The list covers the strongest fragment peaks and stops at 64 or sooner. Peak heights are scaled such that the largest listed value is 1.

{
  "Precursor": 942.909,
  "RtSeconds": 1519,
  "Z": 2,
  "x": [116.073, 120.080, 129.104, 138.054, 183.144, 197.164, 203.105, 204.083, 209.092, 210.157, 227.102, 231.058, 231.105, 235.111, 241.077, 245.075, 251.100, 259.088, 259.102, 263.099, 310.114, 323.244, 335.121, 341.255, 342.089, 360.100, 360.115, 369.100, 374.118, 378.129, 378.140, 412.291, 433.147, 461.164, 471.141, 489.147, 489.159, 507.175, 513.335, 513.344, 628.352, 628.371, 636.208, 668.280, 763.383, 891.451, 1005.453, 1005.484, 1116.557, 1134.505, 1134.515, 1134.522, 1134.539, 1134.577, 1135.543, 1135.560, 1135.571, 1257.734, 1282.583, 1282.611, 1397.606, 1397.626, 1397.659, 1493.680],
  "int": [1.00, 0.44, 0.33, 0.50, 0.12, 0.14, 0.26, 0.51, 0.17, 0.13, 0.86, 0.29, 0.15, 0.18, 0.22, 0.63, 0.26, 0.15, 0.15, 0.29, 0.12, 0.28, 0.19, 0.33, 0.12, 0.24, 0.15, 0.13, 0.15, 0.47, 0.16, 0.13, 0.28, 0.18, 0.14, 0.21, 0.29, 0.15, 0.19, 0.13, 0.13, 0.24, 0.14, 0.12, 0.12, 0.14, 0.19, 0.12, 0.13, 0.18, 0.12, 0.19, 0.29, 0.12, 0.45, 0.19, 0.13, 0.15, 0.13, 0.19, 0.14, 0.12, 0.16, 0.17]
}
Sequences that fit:
- KVLATDFDDEFDDEEP 0.90
Modified residues: none; Molecular formula: C82H117N17O34; Share of listed intensity explained: 20%; Cleavages seen: 6 of 15; Protein: Formin-binding protein 1 (FNBP1, Q96RU3); Position in protein: 533-548; Taxon: Homo sapiens; Residues whose order the peaks leave open: K1-L3, F7-D9, F11-P16
Annotated peaks:
b3 341.255
b4 412.291
b5 513.344
b6 628.371
b9 1005.484
b10 1134.539
y2-H2O 227.102
b2-H2O 210.157
b3-H2O 323.244
imm F 120.080

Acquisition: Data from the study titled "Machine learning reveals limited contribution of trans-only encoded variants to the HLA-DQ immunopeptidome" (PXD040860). Biological source: Homo sapiens. Sample conditions: run type: fraction series; strain: IHW09084; material: HLA-homozygous B lymphoblastoid cells; medium: RPMI with 15% fetal bovine serum and sodium pyruvate; extract: HLA-DQ-bound peptides (SPVL3 antibody affinity eluate); fraction: RP-HPLC fraction 22. The spectra come from peptides that were not subjected to protease digestion. MS instrument: TripleTOF 5600.